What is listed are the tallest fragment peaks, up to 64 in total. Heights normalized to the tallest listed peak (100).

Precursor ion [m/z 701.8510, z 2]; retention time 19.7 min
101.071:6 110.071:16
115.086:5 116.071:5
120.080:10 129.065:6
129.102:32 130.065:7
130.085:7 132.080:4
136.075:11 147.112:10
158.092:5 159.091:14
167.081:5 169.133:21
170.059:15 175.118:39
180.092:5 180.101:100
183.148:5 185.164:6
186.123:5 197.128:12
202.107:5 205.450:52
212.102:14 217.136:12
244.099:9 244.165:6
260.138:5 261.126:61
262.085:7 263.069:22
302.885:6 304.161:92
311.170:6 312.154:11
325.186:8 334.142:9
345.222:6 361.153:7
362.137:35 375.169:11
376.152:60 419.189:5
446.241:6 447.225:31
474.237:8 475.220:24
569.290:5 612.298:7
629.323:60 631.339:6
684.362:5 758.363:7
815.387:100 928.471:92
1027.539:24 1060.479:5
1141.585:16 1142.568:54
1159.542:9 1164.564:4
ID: IM(+15.99)N(+0.98)VIGEPIDER (very likely, 85%) / another sequence or form (long shot, 15%)
Modifications: oxidation on M2 and deamidation on N3
Elemental formula: C59H99N15O22S
Theoretical neutral mass: 1401.6810 Da
Explained intensity: 59%
Backbone bonds with an ion: 9 of 11
Neutral mass: 1401.687 Da
Peak identities: 815.387 = y7 | 304.161 = y2 | 928.471 = y8 | 261.126 = b2 | 629.323 = y5 | 376.152 = b3 | 1142.568 = y10 | 175.118 = y1 | 362.137 = int(M(+15.99)N(+0.98)V) | 447.225 = a4 | 1027.539 = y9 | 475.220 = b4 | 263.069 = int(M(+15.99)N(+0.98)) | 197.128 = b2-CH4SO | 312.154 = b3-CH4SO | 758.363 = y6 | 612.298 = y5-NH3 | 419.189 = y3 | 158.092 = y1-NH3

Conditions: Sample species: Mus musculus. Conditions of this sample: genotype: wild type; treatment: IgG control pull-down. Peptides were produced with trypsin as the protease. MS2 spectra: HCD, acquired on Q Exactive.